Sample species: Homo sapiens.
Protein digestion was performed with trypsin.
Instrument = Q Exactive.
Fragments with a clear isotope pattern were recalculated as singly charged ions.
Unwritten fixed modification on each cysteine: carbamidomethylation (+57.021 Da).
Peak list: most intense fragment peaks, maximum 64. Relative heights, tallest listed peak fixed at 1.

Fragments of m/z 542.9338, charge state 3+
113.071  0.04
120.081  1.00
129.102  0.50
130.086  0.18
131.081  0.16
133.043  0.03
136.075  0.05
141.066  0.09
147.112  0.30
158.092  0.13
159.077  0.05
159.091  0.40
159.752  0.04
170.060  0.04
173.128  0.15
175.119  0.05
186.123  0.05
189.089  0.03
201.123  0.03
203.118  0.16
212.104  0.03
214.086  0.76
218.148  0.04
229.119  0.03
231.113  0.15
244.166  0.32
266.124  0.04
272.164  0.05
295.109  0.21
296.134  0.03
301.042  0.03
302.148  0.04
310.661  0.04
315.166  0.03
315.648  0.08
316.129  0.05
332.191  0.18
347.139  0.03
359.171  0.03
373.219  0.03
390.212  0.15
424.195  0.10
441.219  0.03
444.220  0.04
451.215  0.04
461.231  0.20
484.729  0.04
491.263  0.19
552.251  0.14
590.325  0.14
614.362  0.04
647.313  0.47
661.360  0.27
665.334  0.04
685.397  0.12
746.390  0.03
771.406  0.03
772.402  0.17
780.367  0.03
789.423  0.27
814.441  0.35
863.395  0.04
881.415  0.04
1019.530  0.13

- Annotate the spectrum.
  147.112 is y1 | 218.148 is y2 | 332.191 is y3 | 461.231 is y4 | 647.313 is y5 | 746.390 is y6 | 159.077 is b2 | 296.134 is b3 | 424.195 is b4 | 552.251 is b5 | 665.334 is b6 | 780.367 is b7 | 881.415 is b8 | 129.102 is y1-H2O | 130.086 is y1-NH3 | 201.123 is y2-NH3 | 315.166 is y3-NH3 | 315.648 is y5-NH3^2 | 141.066 is b2-H2O | 863.395 is b8-H2O | 131.081 is a2 | 159.091 is imm. W

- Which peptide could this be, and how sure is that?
  ASHQQLDTVWENAK (very high)

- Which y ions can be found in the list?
  y1, y2, y3, y4, y5 and y6.

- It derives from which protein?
  Ecto-ADP-ribosyltransferase 3 (ART3, Q13508), residues 61 to 74.

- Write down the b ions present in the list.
  b2, b3, b4, b5, b6, b7 and b8.

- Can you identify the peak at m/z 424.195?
  Peak m/z 424.195 -> b4: the first 4 residues (ASHQ), charge 1+.